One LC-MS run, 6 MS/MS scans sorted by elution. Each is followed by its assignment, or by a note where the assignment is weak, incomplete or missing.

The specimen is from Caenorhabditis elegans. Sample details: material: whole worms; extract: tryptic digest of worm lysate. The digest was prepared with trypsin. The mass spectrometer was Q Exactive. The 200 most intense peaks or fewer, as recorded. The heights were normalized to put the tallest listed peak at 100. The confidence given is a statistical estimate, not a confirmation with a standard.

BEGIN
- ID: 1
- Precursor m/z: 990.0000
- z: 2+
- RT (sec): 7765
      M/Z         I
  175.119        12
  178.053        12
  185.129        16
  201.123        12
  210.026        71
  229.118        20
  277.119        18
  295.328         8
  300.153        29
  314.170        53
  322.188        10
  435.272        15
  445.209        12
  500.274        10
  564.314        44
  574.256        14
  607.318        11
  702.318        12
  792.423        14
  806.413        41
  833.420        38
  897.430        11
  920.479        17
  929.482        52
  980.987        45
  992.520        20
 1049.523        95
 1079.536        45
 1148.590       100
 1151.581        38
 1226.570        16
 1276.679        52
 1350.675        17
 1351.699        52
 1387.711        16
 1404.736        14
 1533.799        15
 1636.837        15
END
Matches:
  AIEMEQKVEQLDEIFR as its M+1 isotope, 0.99
Calculated monoisotopic mass: 1976.9877 Da | Cleavages seen: 13 of 15 | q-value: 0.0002
Marked peaks:
y1 175.12
b2 185.13
internal VE-CO 201.12
internal VE 229.12
b3 314.17
y2 322.19
y3 435.27
b4 445.21
y4 564.31
b5 574.26
b6 702.32
y6 792.42
y14++ 897.43
y7 920.48
b8 929.48
p-NH3++ 980.99
y8 1049.52
y9 1148.59
y10 1276.68
y11-NH3 1387.71
y11 1404.74
y12 1533.80

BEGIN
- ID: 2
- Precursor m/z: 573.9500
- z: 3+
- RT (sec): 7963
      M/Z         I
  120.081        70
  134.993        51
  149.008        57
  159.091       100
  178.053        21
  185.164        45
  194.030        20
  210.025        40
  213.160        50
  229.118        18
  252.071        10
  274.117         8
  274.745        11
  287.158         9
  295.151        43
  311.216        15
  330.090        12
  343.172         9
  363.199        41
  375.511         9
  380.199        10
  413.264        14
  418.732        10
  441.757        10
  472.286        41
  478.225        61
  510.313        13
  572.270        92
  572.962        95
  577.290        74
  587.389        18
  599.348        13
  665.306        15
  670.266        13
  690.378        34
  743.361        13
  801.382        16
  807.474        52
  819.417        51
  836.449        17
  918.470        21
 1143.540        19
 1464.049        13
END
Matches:
  ETNDEVLVELVDTSR as its M+1 isotope, 0.85
  ETN[Deamidated]DEVLVELVDTSR, 0.05
Calculated monoisotopic mass: 1717.8370 Da | Cleavages seen: 5 of 14 | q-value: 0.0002
Marked peaks, assuming the first:
y3 363.20
y4 478.23
y5 577.29
b6-H2O 670.27
y6 690.38
y7 819.42

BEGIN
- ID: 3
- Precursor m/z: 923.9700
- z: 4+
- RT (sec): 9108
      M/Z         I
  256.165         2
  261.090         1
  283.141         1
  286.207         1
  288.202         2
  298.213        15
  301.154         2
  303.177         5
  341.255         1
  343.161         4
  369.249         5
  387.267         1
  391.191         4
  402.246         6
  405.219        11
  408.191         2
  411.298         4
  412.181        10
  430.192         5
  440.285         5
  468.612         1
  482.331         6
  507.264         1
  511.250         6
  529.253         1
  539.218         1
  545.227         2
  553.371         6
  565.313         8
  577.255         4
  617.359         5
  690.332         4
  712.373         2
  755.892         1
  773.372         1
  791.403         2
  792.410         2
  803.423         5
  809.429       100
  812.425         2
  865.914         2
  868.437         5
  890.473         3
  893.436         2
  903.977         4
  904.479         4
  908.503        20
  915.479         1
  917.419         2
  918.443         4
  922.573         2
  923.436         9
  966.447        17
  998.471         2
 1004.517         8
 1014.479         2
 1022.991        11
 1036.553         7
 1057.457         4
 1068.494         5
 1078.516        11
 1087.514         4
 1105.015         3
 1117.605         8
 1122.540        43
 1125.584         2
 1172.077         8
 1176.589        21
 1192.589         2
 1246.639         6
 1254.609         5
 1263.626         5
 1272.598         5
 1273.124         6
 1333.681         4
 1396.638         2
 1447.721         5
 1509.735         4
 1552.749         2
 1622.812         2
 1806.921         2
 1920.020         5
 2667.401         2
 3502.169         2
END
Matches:
  AIILAAQQIQTGHQDFAIGGGMESMSQVPFYVQR as its M+1 isotope, 0.90
Calculated monoisotopic mass: 3690.8287 Da | Cleavages seen: 14 of 33 | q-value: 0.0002
Marked peaks:
internal LAA 256.17
internal ME 261.09
b3 298.21
y2 303.18
internal ILAA 369.25
y3 402.25
y6++ 405.22
internal PFY 408.19
b4 411.30
b5 482.33
b6 553.37
y4 565.31
y5 712.37
y6-NH3 792.41
y6 809.43
b17++ 903.98
b17++ iso1 904.48
y7 908.50
y8 1036.55
y10 1254.61
b17 1806.92
b18 1920.02

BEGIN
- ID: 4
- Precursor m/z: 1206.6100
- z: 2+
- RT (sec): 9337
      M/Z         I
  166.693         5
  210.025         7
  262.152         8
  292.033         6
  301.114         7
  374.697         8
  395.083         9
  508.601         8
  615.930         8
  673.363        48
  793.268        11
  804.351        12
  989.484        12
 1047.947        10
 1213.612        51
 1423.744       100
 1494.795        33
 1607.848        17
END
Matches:
  DNAIDQFLAPIPDSQIPQSVSR as its M+1 isotope, 0.90
Calculated monoisotopic mass: 2410.2129 Da | Cleavages seen: 7 of 21 | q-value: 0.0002
Marked peaks:
y2 262.15
b3 301.11
y6 673.36
b7 804.35
y11 1213.61
y13 1423.74
y14 1494.80
y15 1607.85

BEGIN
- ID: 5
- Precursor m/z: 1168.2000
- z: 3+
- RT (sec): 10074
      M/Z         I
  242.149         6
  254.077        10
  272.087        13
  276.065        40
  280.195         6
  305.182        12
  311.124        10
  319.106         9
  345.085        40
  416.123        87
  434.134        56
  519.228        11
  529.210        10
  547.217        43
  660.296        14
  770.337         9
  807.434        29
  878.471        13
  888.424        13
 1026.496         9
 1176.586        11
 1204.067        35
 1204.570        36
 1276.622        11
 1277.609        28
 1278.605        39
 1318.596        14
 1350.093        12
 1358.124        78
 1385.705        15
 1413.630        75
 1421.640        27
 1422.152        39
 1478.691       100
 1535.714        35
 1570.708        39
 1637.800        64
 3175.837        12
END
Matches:
  DC[Carbamidomethyl]SAILQC[Carbamidomethyl]FGGELFEHPSC[Carbamidomethyl]QSSLAFNQLTGK as its M+1 isotope, 0.80
  DC[Carbamidomethyl]SAILQ[Deamidated]C[Carbamidomethyl]FGGELFEHPSC[Carbamidomethyl]QSSLAFNQLTGK, 0.05
Marked peaks, assuming the first:
internal LQ 242.15
b2 276.07
y3 305.18
internal C[Carbamidomethyl]SA 319.11
b3-H2O 345.09
b4-H2O 416.12
b4 434.13
b5-H2O 529.21
b5 547.22
b6 660.30
y7 807.43
y8 878.47
y22++ 1204.07
y22++ iso1 1204.57
y23++ 1277.61
y15 1637.80

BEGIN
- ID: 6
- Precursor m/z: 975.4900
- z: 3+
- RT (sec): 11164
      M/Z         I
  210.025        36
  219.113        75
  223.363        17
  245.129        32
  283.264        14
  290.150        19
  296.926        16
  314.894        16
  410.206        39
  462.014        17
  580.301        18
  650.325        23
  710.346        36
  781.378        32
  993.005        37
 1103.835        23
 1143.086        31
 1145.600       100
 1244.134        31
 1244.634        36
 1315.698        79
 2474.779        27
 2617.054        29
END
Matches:
  FAAFGFNAIIVNGHNVDELLAAYETAR as its M+1 isotope, 0.85
  FAAFGFN[Deamidated]AIIVNGHNVDELLAAYETAR, 0.05
Calculated monoisotopic mass: 2922.4664 Da | Cleavages seen: 7 of 26 | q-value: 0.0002
Marked peaks, assuming the first:
b2 219.11
b3 290.15
y6 710.35
y7 781.38
y18++ 993.01
b22++ 1143.09
y23++ 1244.13
y23++ iso1 1244.63